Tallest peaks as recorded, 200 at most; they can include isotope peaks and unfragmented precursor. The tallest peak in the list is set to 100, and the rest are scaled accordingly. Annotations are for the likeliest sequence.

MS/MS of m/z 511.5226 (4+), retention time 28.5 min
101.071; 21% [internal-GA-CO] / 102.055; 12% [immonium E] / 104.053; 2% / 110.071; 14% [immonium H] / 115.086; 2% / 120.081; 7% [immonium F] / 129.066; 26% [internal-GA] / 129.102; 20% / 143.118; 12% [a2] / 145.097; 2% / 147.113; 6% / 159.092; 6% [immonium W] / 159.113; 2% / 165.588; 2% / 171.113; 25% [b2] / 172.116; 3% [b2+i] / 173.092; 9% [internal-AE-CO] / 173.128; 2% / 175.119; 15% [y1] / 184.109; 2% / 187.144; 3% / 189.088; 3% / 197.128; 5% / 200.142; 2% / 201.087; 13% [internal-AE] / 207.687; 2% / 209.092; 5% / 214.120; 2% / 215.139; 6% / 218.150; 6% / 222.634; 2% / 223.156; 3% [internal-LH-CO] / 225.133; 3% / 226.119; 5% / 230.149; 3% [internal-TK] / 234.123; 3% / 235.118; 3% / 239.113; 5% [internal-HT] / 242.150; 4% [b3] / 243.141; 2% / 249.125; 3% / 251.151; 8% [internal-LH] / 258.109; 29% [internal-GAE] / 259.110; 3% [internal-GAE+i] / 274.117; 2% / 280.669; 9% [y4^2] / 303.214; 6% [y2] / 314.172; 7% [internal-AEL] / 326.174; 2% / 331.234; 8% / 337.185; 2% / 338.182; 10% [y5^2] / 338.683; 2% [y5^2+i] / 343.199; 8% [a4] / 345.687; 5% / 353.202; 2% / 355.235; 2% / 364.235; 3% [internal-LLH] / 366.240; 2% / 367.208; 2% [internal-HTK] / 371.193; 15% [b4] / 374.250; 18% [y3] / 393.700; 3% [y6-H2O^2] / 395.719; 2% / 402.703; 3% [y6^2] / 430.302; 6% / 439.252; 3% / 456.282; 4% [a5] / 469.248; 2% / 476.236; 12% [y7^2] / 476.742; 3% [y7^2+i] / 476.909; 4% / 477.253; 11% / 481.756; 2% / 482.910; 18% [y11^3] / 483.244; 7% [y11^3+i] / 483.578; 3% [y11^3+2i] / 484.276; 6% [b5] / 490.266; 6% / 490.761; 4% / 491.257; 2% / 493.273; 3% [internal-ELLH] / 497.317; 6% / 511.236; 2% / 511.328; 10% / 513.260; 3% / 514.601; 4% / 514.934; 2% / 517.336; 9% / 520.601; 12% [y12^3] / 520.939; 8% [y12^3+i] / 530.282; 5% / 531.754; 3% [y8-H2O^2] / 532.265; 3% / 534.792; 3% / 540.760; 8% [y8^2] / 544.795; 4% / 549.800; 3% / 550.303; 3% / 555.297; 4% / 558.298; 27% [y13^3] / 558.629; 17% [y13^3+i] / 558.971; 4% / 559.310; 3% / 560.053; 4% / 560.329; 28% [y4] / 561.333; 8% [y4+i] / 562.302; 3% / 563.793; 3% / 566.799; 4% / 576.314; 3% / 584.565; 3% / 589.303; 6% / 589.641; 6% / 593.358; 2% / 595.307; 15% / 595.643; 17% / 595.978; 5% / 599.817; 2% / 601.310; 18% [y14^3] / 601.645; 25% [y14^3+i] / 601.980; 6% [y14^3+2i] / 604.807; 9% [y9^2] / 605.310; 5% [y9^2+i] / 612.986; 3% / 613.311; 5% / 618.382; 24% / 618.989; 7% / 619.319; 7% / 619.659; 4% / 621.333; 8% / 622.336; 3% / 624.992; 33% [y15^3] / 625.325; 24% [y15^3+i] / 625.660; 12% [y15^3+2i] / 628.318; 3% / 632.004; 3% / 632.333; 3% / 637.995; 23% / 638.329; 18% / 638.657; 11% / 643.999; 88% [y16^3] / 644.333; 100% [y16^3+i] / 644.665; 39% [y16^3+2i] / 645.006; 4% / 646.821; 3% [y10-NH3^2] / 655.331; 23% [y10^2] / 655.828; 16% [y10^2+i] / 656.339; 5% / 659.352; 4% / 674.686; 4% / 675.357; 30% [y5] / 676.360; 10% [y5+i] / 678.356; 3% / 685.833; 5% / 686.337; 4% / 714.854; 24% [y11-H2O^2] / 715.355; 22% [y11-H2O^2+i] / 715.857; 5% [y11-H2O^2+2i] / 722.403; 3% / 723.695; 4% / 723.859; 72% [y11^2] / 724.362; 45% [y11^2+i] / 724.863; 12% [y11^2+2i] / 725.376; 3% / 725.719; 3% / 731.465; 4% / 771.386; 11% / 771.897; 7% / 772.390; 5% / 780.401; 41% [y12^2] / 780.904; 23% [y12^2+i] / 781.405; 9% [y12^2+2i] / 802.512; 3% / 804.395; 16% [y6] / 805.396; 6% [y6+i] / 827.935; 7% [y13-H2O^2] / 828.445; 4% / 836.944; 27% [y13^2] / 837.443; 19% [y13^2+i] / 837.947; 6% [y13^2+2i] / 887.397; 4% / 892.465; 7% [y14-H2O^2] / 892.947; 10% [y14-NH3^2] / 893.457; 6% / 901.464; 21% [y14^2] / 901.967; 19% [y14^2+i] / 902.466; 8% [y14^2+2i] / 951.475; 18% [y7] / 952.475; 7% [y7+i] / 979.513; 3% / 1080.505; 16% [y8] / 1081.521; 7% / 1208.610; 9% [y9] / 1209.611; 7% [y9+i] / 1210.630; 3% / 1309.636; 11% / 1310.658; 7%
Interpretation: LGAELLHTKEFEDWAKR, confident
Precursor mass error: +1.4 ppm | Explained intensity: 72% | Backbone bonds with an ion: 16 of 16 | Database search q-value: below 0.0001

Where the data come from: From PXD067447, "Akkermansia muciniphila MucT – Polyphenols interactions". Sample origin: Akkermansia muciniphila ATCC BAA-835. Sample details: strain: MucT (ATCC BAA-835); material: cells; medium: basal medium; treatment: vehicle control; time: 21 h. The enzyme used for digestion was trypsin. These are HCD spectra acquired on Orbitrap Exploris 480.